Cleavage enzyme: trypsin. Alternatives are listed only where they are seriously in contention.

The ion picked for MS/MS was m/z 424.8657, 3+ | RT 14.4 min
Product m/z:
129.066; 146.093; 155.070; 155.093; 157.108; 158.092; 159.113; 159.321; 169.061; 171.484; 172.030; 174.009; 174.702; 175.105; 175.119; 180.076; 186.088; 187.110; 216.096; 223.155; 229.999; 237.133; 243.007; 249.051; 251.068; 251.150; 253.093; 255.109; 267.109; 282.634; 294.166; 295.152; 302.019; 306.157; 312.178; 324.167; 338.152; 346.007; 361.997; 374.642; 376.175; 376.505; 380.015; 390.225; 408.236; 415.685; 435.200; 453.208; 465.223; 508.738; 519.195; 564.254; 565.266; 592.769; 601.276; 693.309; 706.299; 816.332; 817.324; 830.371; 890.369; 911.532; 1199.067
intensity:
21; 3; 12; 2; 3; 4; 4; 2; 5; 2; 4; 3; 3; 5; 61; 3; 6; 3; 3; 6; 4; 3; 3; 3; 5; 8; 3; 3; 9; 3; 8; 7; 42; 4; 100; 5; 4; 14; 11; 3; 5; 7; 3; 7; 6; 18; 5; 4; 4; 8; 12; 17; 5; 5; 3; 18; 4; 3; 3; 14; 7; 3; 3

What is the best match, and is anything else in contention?
AGQSVHEHDHR, probability 0.99

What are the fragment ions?
y2+ 312.18 | y1+ 175.12 | b2+ 129.07 | y6++ 415.69 | y5+ 693.31 | y4+ 564.25 | y6+ 830.37 | internal-HEHD 519.20 | internal-HE 267.11 | y2-H2O+ 294.17 | y8++ 508.74 | y2-NH3+ 295.15 | internal-GQ 186.09 | internal-SVH 324.17 | y10-NH3++ 592.77 | y7++ 465.22 | internal-SVH-H2O 306.16 | y1-NH3+ 158.09 | internal-SVHE 453.21 | y5-H2O++ 338.15 | y1-H2O+ 157.11 | internal-QS 216.10 | y10++ 601.28 | internal-HD 253.09 | y4++ 282.63 | internal-VH 237.13

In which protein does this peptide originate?
Uncharacterized protein (PTSG_07104, F2UE26, Salpingoeca rosetta), residues 149 to 159.